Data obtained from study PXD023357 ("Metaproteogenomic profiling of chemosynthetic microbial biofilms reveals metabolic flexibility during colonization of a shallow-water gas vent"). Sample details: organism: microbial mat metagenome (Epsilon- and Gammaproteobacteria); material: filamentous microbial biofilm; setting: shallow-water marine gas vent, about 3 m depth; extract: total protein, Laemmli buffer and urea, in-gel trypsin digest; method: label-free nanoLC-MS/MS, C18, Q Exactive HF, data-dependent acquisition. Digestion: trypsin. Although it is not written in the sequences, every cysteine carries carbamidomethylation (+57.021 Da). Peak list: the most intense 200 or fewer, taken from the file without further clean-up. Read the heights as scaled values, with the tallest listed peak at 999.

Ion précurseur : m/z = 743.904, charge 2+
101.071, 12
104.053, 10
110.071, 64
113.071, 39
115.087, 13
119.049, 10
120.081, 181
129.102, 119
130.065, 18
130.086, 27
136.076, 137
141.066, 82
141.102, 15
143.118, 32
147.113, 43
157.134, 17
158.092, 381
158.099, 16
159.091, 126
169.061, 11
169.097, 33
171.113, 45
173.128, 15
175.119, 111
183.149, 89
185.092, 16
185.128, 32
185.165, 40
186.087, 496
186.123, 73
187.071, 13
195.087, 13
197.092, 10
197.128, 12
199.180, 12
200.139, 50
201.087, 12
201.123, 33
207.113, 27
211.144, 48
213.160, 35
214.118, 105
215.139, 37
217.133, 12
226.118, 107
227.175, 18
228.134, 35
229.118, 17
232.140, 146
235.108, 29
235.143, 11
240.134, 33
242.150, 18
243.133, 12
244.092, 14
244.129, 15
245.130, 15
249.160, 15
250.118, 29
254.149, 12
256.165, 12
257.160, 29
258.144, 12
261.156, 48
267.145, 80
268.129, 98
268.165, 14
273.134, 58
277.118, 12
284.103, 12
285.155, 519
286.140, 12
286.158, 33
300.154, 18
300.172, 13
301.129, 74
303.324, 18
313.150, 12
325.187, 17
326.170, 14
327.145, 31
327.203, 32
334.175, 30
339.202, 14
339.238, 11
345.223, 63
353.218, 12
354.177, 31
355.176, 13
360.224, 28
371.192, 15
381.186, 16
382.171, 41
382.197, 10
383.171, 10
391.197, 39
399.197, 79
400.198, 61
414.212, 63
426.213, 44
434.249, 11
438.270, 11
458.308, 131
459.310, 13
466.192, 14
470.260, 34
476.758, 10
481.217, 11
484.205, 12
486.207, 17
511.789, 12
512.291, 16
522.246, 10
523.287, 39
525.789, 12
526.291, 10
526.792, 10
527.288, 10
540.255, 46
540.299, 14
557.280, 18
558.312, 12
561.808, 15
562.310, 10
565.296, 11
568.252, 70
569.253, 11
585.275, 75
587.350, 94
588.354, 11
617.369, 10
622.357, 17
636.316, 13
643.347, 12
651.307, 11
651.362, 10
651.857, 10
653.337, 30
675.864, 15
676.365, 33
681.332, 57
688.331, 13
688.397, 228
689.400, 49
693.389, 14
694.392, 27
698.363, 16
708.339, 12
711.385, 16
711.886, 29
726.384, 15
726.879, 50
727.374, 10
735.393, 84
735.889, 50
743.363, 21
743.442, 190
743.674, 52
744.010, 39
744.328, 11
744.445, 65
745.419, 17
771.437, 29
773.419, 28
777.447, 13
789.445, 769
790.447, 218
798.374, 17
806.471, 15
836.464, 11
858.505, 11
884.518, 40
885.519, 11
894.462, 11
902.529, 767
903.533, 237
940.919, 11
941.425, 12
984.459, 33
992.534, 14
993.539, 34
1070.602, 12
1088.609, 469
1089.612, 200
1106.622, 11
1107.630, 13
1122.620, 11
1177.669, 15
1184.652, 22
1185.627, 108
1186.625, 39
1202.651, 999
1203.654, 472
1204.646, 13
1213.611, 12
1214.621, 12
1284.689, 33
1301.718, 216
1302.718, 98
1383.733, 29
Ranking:
- NAVNWLTTELLGR (0.99)
Modifications: none
Theoretical neutral mass: 1485.7940 Da
Backbone bonds with an ion: 11 of 12
Observed mass: 1485.793 Da
Stretches of unproven order: N1-A2
Peak labels: internal-AV-CO = 143.12, a2 = 158.09, Imm-W = 159.09, b2-NH3 = 169.06, internal-AV = 171.11, y1 = 175.12, b2 = 186.09, internal-VN-CO = 186.12, internal-LT-H2O = 197.13, internal-LL-CO = 199.18, internal-VN = 214.12, internal-LT = 215.14, internal-LL = 227.18, y2 = 232.14, internal-EL = 243.13, a3 = 257.16, b3-H2O = 267.15, b3-NH3 = 268.13, internal-NW-CO = 273.13, b3 = 285.16, b3 isotope = 286.16, internal-WL = 300.17, internal-NW = 301.13, y3 = 345.22, b4-H2O = 381.19, b4-NH3 = 382.17, b4-NH3 isotope = 383.17, b4 = 399.20, internal-VNW = 400.20, internal-NWL = 414.21, y4 = 458.31, y4 isotope = 459.31, a5 = 557.28, b5-NH3 = 568.25, b5-NH3 isotope = 569.25, b5 = 585.28, y5 = 587.35, y5 isotope = 588.35, y11^2+ = 651.36, b6-NH3 = 681.33, y6 = 688.40, y6 isotope = 689.40, b6 = 698.36, parent-NH3^2+ = 735.39, parent-NH3^2+ isotope = 735.89, y7-H2O = 771.44, y7 = 789.45, y7 isotope = 790.45, y8-H2O = 884.52, y8-H2O isotope = 885.52, y8 = 902.53, y8 isotope = 903.53, y9-H2O = 1070.60, y9 = 1088.61, y9 isotope = 1089.61, y10-NH3 = 1185.63, y10-NH3 isotope = 1186.63, y10 = 1202.65, y10 isotope = 1203.65, y11-NH3 = 1284.69, y11 = 1301.72, y11 isotope = 1302.72